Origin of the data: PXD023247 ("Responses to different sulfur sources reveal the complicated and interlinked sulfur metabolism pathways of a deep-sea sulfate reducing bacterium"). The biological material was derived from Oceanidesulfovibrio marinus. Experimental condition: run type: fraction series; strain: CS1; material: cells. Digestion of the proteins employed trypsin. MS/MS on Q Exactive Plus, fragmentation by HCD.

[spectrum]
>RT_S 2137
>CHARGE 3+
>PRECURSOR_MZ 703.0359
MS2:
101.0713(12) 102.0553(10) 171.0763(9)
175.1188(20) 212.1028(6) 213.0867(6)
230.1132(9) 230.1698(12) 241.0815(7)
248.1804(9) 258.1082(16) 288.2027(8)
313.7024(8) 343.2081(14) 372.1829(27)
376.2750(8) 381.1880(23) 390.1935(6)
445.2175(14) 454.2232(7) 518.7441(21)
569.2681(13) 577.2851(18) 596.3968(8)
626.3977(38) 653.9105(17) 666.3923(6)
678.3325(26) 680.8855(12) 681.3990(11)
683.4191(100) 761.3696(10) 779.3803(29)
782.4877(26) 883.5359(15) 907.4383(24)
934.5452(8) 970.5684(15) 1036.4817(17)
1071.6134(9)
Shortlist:
  (tmt)-MTDTTQETSTVGPLQIR (prob. 99%)
Mods: a TMT 6/10/11-plex tag on the N-terminus
Mass error: +1.4 ppm
Explained intensity: 66%
Backbone bonds with an ion: 12 of 16
Source protein: 3-hydroxyacyl-[acyl-carrier-protein] dehydratase FabZ (fabZ, A0A6P1ZAL8)
Location: 1-17
Residues the ladder does not order: M1-D3, P13-Q15
What each peak is: 683.4191 = y6, 626.3977 = y5, 779.3803 = b5, 782.4877 = y7, 678.3325 = b4, 907.4383 = b6, 175.1188 = y1, 577.2851 = b3, 1036.4817 = b7, 258.1082 = int. QE, 883.5359 = y8, 970.5684 = y9, 230.1698 = whole tag, 101.0713 = immonium Q, 761.3696 = b5-H2O, 102.0553 = immonium E, 1071.6134 = y10, 230.1132 = int. TQ, 313.7024 = y5++, 288.2027 = y2, 212.1028 = int. TQ-H2O, 666.3923 = y6-NH3